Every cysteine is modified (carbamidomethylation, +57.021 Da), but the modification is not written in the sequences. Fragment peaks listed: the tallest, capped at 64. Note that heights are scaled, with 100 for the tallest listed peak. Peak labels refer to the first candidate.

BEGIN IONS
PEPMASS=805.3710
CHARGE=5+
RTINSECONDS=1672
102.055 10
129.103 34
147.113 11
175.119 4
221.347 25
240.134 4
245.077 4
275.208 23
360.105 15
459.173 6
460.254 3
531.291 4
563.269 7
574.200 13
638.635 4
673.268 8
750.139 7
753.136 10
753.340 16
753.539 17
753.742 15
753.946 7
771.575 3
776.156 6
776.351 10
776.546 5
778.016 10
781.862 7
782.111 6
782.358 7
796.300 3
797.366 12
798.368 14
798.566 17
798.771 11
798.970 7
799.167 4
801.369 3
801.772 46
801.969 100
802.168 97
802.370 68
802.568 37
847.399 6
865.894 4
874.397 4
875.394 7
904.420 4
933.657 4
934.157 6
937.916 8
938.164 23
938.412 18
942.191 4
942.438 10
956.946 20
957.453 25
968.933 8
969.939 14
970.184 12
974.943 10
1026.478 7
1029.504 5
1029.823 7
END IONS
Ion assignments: 102.055 = a1, 129.103 = y1-H2O, 147.113 = y1, 275.208 = y2, 797.366 = y14++, 801.772 = precursor-H2O^5, 801.969 = precursor-NH3^5, 802.168 = precursor-NH3^5 isotope, 802.370 = precursor-NH3^5 2nd isotope, 802.568 = precursor-NH3^5 3rd isotope, 874.397 = b14++, 904.420 = y16++, 968.933 = y17++
Assignment: EEEKEKEEKESEDKPEIEDVGSDEEEEKKDGDKK [low, 60%]

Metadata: The sample under study is from Homo sapiens. The protease here was trypsin. These are HCD spectra.